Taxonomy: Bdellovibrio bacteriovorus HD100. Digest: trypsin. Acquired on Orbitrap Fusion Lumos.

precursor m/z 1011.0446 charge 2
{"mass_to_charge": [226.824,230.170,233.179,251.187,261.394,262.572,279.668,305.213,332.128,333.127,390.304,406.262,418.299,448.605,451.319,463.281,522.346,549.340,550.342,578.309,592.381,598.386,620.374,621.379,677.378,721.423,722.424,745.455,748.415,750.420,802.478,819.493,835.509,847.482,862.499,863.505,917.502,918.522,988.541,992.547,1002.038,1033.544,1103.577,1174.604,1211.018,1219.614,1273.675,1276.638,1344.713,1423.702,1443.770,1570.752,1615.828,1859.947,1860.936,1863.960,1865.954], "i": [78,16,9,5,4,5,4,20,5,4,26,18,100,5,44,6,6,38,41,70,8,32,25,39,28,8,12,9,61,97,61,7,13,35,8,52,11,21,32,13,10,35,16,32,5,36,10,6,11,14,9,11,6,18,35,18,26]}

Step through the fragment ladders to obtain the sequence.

Converting the precursor at m/z 1011.0446 (2+) to neutral mass gives 2020.075 Da.

The y ions, taken from the C-terminus, build up from water plus a proton (19.018):
y1 451.319: +432.301 = K(+304.21)
y2 598.386: +147.067 = F
y3 745.455: +147.069 = F
y4 802.478: +57.023 = G
y5 917.502: +115.024 = D
y6 988.541: +71.039 = A
y7 1103.577: +115.036 = D
y8 1174.604: +71.027 = A
y9 1273.675: +99.071 = V
y10 1344.713: +71.038 = A
y11 1443.770: +99.057 = V
y13 1615.828: +172.058 = a gap consistent with D + G
Whole peptide (MH+) minus the last y ion: 405.25 = T with the terminal +304.21

b ions read from the N-terminal end; the starting point is a proton (1.007):
b1 406.262: +405.255 = T with the terminal +304.21
b2 463.281: +57.019 = G
b3 578.309: +115.028 = D
b4 677.378: +99.069 = V
b5 748.415: +71.037 = A
b6 847.482: +99.067 = V
b7 918.522: +71.040 = A
b8 1033.544: +115.022 = D
b 1219.614: +186.070 = a gap consistent with W, or A + D, or E + G
b 1276.638: +57.024 = G
b 1423.702: +147.064 = F
Gap from the last b ion to MH+ - H2O: 579.37 = a gap consistent with F + K(+304.21)

Record: peptide [TMTpro]-TGDVAVADADGFFK[TMTpro], matched; mass 2020.076 Da, calculated.

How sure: 0.99
Fragment ions: cleaved tag = 305.213; b1 = 406.262; y1 = 451.319; b2 = 463.281; b3 = 578.309; y2 = 598.386; b4 = 677.378; y3 = 745.455; b5 = 748.415; y4 = 802.478; a6 = 819.493; b6 = 847.482; y5 = 917.502; b7 = 918.522; y6 = 988.541; prec-H2O^2 = 1002.038; b8 = 1033.544; y7 = 1103.577; y8 = 1174.604; b10 = 1219.614; y9 = 1273.675; b11 = 1276.638; y10 = 1344.713; b12 = 1423.702; y11 = 1443.770; y13 = 1615.828